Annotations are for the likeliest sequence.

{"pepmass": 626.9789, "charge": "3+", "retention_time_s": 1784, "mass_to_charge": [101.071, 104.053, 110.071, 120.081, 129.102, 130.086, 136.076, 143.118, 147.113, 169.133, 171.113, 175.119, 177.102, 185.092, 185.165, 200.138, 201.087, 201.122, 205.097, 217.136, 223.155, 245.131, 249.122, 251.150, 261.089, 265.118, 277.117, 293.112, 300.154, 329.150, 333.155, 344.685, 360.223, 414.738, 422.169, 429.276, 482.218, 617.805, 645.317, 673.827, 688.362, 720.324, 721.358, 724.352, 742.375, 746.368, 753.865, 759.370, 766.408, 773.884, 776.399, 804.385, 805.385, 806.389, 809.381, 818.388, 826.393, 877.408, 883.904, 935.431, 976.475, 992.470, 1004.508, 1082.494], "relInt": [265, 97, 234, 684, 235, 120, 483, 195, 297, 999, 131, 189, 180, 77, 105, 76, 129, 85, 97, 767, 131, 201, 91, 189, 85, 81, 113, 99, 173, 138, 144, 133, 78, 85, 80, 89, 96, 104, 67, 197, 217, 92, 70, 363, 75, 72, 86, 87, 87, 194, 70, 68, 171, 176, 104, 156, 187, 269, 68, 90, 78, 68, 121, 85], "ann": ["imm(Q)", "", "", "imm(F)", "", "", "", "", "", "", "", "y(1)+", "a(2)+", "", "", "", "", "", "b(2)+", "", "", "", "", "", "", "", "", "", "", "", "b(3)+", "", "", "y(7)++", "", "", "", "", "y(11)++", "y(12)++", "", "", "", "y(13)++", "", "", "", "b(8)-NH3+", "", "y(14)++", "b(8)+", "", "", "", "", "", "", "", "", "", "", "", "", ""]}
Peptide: GFQVTGSVC[Carbamidomethyl]DASLRPER 99%
Chemical formula: C78H127N25O27S | Precursor error: +5.0 ppm | Protein match: Tropinone reductase homolog At1g07440 (At1g07440, P0DKI3) | Location: 62-78 | Observed mass: 1877.915 Da | Residues the ladder does not order: G1-F2, S7-V8, C9-D10, A11-E16

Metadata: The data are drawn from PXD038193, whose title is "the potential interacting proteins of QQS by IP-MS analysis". The sample was sourced from Arabidopsis thaliana. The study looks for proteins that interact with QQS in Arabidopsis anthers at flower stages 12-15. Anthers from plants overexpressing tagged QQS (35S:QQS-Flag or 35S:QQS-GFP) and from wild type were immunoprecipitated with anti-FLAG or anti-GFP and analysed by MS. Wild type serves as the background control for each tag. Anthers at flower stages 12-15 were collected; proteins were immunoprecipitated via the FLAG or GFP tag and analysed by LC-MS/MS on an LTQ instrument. Conditions of this sample: material: anthers; time: flower stage 12-15; genotype: QQS overexpression (35S:QQS-GFP); extract: anti-GFP immunoprecipitation. The enzyme used for digestion was trypsin. Which instrument and fragmentation? LTQ and HCD.